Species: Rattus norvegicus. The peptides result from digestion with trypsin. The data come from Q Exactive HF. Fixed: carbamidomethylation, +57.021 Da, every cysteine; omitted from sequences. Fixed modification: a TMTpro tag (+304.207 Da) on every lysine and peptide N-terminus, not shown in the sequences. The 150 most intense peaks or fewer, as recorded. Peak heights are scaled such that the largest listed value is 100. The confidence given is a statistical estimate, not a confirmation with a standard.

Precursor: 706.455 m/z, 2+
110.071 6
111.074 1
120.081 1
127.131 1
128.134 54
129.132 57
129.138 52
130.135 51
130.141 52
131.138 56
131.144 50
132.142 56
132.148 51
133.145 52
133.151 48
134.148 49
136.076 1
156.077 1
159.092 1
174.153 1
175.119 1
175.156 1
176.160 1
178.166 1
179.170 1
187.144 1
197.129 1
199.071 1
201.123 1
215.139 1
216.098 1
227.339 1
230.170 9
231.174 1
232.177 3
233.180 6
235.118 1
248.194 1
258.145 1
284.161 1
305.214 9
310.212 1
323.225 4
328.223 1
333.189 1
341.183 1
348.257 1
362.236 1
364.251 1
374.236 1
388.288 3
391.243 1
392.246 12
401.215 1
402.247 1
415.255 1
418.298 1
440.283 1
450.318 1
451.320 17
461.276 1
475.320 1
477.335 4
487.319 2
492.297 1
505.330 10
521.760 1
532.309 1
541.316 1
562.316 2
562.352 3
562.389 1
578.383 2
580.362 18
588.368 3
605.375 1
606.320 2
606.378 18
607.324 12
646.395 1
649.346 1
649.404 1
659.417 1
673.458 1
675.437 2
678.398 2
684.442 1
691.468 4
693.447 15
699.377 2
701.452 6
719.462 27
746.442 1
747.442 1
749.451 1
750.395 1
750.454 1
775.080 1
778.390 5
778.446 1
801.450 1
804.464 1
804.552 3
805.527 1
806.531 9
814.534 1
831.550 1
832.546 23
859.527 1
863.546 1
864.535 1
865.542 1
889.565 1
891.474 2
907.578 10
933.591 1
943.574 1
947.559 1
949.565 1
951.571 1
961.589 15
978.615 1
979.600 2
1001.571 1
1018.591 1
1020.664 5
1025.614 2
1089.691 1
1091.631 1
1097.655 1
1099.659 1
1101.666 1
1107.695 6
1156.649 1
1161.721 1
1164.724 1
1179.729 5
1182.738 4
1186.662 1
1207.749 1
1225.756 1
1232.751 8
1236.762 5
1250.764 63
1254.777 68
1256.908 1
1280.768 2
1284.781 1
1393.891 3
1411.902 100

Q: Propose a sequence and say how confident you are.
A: SLTLIEK
Certainty: 90%
Other contenders: SLTLLEK (prob. 5%)

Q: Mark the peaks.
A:
- precursor, 1411.902
- reporter, 129.132
- reporter, 132.142
- reporter, 131.138
- reporter, 128.134
- reporter, 129.138
- reporter, 130.141
- reporter, 133.145
- reporter, 132.148
- reporter, 130.135
- reporter, 131.144
- reporter, 134.148
- reporter, 133.151
- b4, 719.462
- b5, 832.546
- y2, 580.362
- b3, 606.378
- y1, 451.320
- y3, 693.447
- b6, 961.589
- b1, 392.246
- y5, 907.578
- b2, 505.330
- intact tag, 305.214
- y4, 806.531
- b4-H2O, 701.452
- y6, 1020.664
- a4, 691.468
- a2, 477.335
- b3-H2O, 588.368
- y2-H2O, 562.352
- a5, 804.552
- a3, 578.383
- y3-H2O, 675.437
- b2-H2O, 487.319
- a1, 364.251
- a6, 933.591
- b5-H2O, 814.534
- b6-H2O, 943.574
- reporter, 127.131
- y5-H2O, 889.565
- int. LTL-H2O, 310.212
- int. LTL, 328.223

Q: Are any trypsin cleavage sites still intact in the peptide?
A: The peptide contains none.

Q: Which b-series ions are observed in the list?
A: b1, b2, b3, b4, b5 and b6.